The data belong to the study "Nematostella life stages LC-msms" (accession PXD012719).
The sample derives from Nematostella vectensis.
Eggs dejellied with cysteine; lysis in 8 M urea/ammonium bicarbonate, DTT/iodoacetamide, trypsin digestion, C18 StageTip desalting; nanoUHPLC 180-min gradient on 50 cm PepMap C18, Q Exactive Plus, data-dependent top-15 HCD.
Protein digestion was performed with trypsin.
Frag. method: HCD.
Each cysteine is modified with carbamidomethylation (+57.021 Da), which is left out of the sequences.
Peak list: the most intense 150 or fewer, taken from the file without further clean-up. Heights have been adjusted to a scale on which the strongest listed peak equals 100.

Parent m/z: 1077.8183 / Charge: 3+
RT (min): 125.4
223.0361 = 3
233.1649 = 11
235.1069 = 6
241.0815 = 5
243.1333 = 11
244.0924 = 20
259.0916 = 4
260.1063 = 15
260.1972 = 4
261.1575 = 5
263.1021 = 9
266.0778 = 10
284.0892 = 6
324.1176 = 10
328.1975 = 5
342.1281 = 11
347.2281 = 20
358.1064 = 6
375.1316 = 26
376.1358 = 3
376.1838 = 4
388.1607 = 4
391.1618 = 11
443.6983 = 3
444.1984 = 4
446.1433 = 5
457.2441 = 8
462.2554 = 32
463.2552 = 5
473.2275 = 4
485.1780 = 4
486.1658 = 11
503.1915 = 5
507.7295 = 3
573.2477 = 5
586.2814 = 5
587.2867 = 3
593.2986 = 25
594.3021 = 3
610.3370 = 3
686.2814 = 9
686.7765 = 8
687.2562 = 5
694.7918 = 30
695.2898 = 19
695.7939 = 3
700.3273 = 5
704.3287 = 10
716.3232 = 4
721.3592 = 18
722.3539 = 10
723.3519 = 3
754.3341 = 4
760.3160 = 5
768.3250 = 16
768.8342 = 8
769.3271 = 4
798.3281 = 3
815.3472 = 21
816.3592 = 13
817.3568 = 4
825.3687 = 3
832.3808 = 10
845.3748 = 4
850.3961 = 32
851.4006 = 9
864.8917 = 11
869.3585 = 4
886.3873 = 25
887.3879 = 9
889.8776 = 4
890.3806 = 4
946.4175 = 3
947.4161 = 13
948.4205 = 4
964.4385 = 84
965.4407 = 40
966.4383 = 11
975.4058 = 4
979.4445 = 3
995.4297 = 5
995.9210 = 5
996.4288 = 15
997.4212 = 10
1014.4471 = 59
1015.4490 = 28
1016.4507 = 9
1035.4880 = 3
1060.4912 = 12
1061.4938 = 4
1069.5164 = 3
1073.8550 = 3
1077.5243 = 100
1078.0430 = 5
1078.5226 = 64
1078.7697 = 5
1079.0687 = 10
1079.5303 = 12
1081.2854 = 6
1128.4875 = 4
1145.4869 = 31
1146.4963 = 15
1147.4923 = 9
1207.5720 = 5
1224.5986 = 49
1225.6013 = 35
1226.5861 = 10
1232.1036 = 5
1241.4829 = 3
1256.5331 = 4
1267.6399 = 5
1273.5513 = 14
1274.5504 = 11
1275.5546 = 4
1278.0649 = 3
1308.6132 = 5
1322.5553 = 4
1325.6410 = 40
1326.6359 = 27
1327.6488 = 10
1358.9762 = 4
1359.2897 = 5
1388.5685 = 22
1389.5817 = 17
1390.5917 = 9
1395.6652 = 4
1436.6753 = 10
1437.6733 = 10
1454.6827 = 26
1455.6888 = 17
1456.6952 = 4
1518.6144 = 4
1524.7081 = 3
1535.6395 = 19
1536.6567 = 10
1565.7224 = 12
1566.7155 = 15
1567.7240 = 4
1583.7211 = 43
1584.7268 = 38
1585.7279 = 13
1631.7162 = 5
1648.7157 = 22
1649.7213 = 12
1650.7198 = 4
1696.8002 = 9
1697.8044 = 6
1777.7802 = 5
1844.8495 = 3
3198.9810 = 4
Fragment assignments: 964.44 y8, 1014.45 b9, 1224.60 y10, 1583.72 y13, 965.44 y8 13C, 1325.64 y11, 1584.73 y13 13C, 1225.60 y10 13C, 462.26 y4, 850.40 y7, 1145.49 b10, 694.79 b12^2, 1015.45 b9 13C, 1326.64 y11 13C, 375.13 int(MQD), 1454.68 y12, 886.39 b8, 593.30 y5, 1648.72 b14, 1388.57 b12, 815.35 b7, 347.23 y3, 244.09 int(EN), 1535.64 b13, 695.29 b12^2 13C, 721.36 y6, 1455.69 y12 13C, 1389.58 b12 13C, 768.33 b13^2, 1146.50 b10 13C, 260.11 int(QM), 996.43 b9-H2O, 1566.72 y13-NH3, 1273.55 b11, 1585.73 y13 13C2, 947.42 y8-NH3, 1060.49 y9-NH3, 1565.72 y13-H2O, 1649.72 b14 13C, 233.16 int(FI-CO), 243.13 int(IE), 966.44 y8 13C2, 391.16 int(QDF), 1274.55 b11 13C, 1437.67 y12-NH3, 1436.68 y12-H2O, 704.33 y6-NH3, 832.38 y7-H2O, 1327.65 y11 13C2, 851.40 y7 13C, 1390.59 b12 13C2, 1696.80 y14, 263.10 int(DF), 1147.49 b10 13C2, 686.28 b12-NH3^2, 887.39 b8 13C, 1016.45 b9 13C2, 457.24 b4, 1697.80 y14 13C, 235.11 int(DF-CO), 1207.57 y10-NH3, 261.16 int(FI), 586.28 b5, 503.19 int(QMQD), 1631.72 b14-NH3, 328.20 b3, 463.26 y4 13C, 995.43 b17-H2O^2, 1308.61 y11-NH3, 700.33 b6, 241.08 int(EE-H2O), 1777.78 b15, 573.25 b10^2, 259.09 int(EE), 1275.55 b11 13C2, 473.23 int(IEET), 1456.70 y12 13C2, 948.42 y8-NH3 13C, 869.36 b8-NH3, 1650.72 b14 13C2, 1518.61 b13-NH3, 1567.72 y13-NH3 13C, 376.18 int(DFI), 260.20 y2, 1061.49 y9-NH3 13C, 1256.53 b11-NH3, 594.30 y5 13C, 443.70 b8^2, 507.73 b9^2, 946.42 y8-H2O, 695.79 b12^2 13C2, 587.29 b5 13C, 798.33 b7-NH3, 376.14 int(MQD) 13C
Peptide: KAQEENDAQMQDFIEETFLNEQMDSIK - confident, 99%
Modified residues: none | Bonds covered: 22 of 26 | Protein's organism: Nematostella vectensis | Observed mass: 3230.433 Da | Stretches of unproven order: K1-Q3, F18-L19, I26-K27